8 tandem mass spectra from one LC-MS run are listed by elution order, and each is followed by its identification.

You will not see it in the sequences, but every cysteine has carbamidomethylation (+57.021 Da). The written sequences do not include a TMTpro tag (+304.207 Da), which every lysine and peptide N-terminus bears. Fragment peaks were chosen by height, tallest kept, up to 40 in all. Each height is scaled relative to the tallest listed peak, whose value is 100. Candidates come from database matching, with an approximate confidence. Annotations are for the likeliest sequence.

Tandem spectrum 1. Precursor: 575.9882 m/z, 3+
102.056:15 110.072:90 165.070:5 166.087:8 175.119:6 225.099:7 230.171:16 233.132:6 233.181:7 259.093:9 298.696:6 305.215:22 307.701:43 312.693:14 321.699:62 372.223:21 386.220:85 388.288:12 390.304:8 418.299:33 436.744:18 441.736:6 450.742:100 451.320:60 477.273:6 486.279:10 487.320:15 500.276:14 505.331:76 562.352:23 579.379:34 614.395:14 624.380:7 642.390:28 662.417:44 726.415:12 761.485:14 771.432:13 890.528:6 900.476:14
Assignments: 451.32 y(1)+; 579.38 y(2)+; 726.42 y(3)+; 418.30 b(1)+; 505.33 b(2)+; 642.39 b(3)+; 321.70 b(3)++; 771.43 b(4)+; 386.22 b(4)++; 900.48 b(5)+; 450.74 b(5)++; 500.28 b(6)++; 562.35 y(2)-NH3+; 662.42 y(3)-CH4SO+; 761.49 y(4)-CH4SO+; 890.53 y(5)-CH4SO+; 487.32 b(2)-H2O+; 624.38 b(3)-H2O+; 312.69 b(3)-H2O++; 441.74 b(5)-H2O++; 390.30 a(1)+; 614.40 a(3)+; 225.10 int. SH; 259.09 int. EE; 102.06 immonium E; 110.07 immonium H; 305.22 whole tag
Proposed peptide: LSHEEVM(+15.99)QK isolated at M+1 (prob. 99%)
Order not shown by the fragments: none

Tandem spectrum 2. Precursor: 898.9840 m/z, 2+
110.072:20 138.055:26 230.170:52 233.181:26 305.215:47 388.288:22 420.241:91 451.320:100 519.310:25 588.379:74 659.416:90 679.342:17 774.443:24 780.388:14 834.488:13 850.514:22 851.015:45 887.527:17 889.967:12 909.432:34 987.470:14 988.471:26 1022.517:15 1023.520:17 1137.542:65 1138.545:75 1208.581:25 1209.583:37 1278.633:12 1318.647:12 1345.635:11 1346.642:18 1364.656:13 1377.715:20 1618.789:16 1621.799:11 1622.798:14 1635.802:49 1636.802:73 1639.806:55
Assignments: 451.32 y(1)+; 588.38 y(2)+; 659.42 y(3)+; 774.44 y(4)+; 887.53 y(5)+; 420.24 b(1)+; 519.31 b(2)+; 679.34 b(3)+; 780.39 b(4)+; 909.43 b(5)+; 1022.52 b(6)+; 1137.54 b(7)+; 1208.58 b(8)+; 1345.64 b(9)+; 889.97 prec-NH3++; 110.07 immonium H; 305.22 whole tag; 1023.52 b(6)+ isotope; 1138.55 b(7)+ isotope; 1209.58 b(8)+ isotope; 1346.64 b(9)+ isotope
Proposed peptide: DVCTELDAHK isolated at M+1 (prob. 99%)
Order not shown by the fragments: none

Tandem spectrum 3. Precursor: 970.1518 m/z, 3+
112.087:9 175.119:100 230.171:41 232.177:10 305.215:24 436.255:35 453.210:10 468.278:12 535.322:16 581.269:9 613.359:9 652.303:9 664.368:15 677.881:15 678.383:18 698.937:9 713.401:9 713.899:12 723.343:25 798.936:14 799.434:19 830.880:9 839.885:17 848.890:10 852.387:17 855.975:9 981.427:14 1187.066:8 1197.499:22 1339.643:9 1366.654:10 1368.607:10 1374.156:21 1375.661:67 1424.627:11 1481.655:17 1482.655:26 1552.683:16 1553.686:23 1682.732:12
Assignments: 175.12 y(1)+; 453.21 y(3)+; 581.27 y(4)+; 652.30 y(5)+; 723.34 y(6)+; 852.39 y(7)+; 981.43 y(8)+; 1197.50 y(10)+; 1424.63 y(13)+; 1481.66 y(14)+; 1552.68 y(15)+; 436.26 b(1)+; 535.32 b(2)+; 664.37 b(3)+; 613.36 b(5)++; 677.88 b(6)++; 713.40 b(7)++; 798.94 b(10)++; 1366.65 b(20)++; 112.09 immonium R-NH3; 305.22 whole tag; 678.38 b(6)++ isotope; 713.90 b(7)++ isotope; 799.43 b(10)++ isotope; 1482.66 y(14)+ isotope; 1553.69 y(15)+ isotope
Proposed peptide: MVEKEEAGGGISEEEAAQYDR isolated at M+2 (prob. 99%)
Order not shown by the fragments: K4-E5, S12-E13, Y19-D20

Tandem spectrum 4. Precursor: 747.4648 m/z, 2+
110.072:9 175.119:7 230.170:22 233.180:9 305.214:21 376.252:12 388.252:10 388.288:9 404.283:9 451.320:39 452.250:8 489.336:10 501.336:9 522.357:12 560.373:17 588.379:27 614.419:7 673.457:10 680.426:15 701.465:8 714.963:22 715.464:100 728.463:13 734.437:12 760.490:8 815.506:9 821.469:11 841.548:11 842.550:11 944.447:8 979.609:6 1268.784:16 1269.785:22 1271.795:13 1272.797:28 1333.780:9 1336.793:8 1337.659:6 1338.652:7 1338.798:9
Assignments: 451.32 y(1)+; 588.38 y(2)+; 701.47 y(3)+; 815.51 y(4)+; 452.25 b(1)+; 501.34 b(2)-CH4SO+; 614.42 b(3)-CH4SO+; 728.46 b(4)-CH4SO+; 841.55 b(5)-CH4SO+; 714.96 prec-CH4SO++; 110.07 immonium H; 305.21 whole tag; 715.46 prec-CH4SO++ isotope; 842.55 b(5)-CH4SO+ isotope
Proposed peptide: M(+15.99)LLNLHK isolated at M+1 (prob. 99%)
Order not shown by the fragments: none

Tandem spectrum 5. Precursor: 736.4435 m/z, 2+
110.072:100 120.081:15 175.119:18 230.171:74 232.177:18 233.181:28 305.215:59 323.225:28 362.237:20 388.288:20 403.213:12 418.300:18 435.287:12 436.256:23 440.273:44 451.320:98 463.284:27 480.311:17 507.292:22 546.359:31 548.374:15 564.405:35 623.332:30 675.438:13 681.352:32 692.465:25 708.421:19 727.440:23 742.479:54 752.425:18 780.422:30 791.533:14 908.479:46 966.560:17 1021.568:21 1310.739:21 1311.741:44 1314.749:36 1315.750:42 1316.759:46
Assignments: 451.32 y(1)+; 564.41 y(2)+; 692.47 y(3)+; 791.53 y(4)+; 362.24 b(1)+; 463.28 b(2)+; 681.35 b(3)+; 780.42 b(4)+; 908.48 b(5)+; 1021.57 b(6)+; 675.44 y(3)-NH3+; 435.29 a(2)+; 752.43 a(4)+; 727.44 prec-H2O++; 305.22 whole tag
Proposed peptide: GTW(+31.99)VQLK (prob. 90%)
Order not shown by the fragments: none

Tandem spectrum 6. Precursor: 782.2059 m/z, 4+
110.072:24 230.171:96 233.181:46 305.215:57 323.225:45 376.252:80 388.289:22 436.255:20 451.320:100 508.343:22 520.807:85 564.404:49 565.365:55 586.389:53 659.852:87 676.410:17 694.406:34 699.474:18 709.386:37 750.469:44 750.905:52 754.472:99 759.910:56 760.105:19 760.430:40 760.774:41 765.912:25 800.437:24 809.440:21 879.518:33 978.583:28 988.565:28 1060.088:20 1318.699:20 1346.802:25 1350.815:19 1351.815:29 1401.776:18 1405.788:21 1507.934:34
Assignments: 451.32 y(1)+; 564.40 y(2)+; 750.47 y(4)+; 879.52 y(5)+; 978.58 y(6)+; 1507.93 y(8)+; 754.47 y(8)++; 436.26 b(1)+; 520.81 b(4)++; 1318.70 b(6)+; 659.85 b(6)++; 709.39 b(7)++; 759.91 b(8)++; 809.44 b(9)++; 750.91 b(8)-H2O++; 800.44 b(9)-H2O++; 305.22 whole tag
Proposed peptide: MKGDYDVTVPKVEGEIK isolated at M+1 (prob. 99%)
Order not shown by the fragments: K2-D4, Y5-D6, P10-K11, G14-E15

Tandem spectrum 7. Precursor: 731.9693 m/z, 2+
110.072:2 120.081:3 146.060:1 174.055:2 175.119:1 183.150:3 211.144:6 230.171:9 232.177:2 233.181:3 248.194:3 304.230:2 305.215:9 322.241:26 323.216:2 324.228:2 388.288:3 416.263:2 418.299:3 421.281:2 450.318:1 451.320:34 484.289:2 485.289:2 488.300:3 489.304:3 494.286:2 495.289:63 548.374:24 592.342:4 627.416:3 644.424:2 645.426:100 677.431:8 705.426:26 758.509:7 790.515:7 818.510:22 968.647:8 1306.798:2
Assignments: 451.32 y(1)+; 548.37 y(2)+; 645.43 y(3)+; 758.51 y(4)+; 968.65 y(6)+; 495.29 b(1)+; 592.34 b(2)+; 705.43 b(3)+; 818.51 b(4)+; 627.42 y(3)-H2O+; 677.43 a(3)+; 790.52 a(4)+; 183.15 int. PL-CO; 211.14 int. PL; 324.23 int. PLL; 421.28 int. PLLP; 305.22 whole tag
Proposed peptide: W(+3.99)PLLPPK (prob. 90%)
Order not shown by the fragments: none

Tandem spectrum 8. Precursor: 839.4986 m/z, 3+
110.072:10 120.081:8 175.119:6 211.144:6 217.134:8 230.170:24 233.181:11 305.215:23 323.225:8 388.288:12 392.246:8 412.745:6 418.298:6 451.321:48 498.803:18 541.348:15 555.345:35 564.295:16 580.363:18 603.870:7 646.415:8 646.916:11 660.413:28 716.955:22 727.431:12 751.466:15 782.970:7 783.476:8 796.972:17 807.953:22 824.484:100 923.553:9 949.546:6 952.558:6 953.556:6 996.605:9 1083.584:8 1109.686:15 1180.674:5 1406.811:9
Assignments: 451.32 y(1)+; 580.36 y(2)+; 727.43 y(3)+; 824.48 y(4)+; 412.75 y(4)++; 923.55 y(5)+; 1083.58 y(6)+; 1406.81 y(9)+; 392.25 b(1)+; 564.30 b(3)+; 996.61 b(4)+; 498.80 b(4)++; 1109.69 b(5)+; 555.35 b(5)++; 603.87 b(6)++; 660.41 b(7)++; 716.96 b(8)++; 796.97 b(9)++; 211.14 int. IP; 120.08 immonium F; 305.22 whole tag
Proposed peptide: SGDKIPLLCVPFEK isolated at M+1 (prob. 99%)
Order not shown by the fragments: G2-D3

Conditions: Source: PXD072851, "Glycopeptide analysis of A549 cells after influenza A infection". Host proteins cross-linked to influenza A haemagglutinin were knocked down by siRNA in A549 cells, and the effect on the host proteome and on haemagglutinin glycosylation after infection was measured. Full proteome and glycopeptide-enriched samples were TMT-labelled, pooled and pre-fractionated before LC-MS/MS; these runs are full-proteome fractions of one TMT set. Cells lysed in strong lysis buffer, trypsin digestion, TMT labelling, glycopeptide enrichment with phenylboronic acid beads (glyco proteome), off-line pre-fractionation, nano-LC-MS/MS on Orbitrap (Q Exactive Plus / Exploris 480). Experimental condition: organism: Homo sapiens; influenza A virus; strain: A549; material: cells; fraction: F14. Proteins were proteolysed with trypsin. Fragmentation used: HCD.